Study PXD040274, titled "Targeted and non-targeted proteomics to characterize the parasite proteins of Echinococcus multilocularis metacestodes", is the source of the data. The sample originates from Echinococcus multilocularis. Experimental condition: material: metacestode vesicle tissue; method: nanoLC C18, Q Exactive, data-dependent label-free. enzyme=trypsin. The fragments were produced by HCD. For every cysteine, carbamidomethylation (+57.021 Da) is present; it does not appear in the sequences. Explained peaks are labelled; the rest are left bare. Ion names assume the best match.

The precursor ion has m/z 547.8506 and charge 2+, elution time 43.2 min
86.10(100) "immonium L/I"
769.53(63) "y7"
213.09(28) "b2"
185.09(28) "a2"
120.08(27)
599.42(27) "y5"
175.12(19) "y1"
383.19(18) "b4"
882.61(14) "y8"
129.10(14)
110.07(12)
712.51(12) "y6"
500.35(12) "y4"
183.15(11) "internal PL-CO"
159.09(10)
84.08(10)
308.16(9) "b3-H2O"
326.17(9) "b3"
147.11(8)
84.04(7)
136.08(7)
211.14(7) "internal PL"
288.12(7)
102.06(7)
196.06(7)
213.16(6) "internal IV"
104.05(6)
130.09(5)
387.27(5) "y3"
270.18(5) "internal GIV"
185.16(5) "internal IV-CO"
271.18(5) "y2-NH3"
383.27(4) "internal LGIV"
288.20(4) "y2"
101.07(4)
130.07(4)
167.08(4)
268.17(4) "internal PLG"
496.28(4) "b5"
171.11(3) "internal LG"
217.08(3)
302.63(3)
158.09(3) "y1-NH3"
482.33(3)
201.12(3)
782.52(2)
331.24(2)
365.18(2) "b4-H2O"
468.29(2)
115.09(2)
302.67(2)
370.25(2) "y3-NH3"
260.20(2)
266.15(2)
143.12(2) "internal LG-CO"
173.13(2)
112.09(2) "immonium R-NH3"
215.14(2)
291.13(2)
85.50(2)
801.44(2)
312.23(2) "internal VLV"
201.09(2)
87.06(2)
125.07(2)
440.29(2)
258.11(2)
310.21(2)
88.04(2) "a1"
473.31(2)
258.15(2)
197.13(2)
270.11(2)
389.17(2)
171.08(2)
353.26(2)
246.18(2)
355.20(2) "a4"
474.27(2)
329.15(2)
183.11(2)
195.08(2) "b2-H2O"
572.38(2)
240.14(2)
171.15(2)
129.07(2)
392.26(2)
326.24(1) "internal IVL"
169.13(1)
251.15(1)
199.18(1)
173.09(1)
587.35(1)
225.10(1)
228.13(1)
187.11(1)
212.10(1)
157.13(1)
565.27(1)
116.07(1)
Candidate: DPLGIVLVIR, confident, 99%
Mods: none
Formula: C51H91N13O13
Calculated mass: 1093.6859 Da
Error: +0.7 ppm
Intensity explained: 64%
Protein match: Ig-like (EmuJ_000318750, A0A068Y247)
Location: 91-100
Stretches of unproven order: D1-P2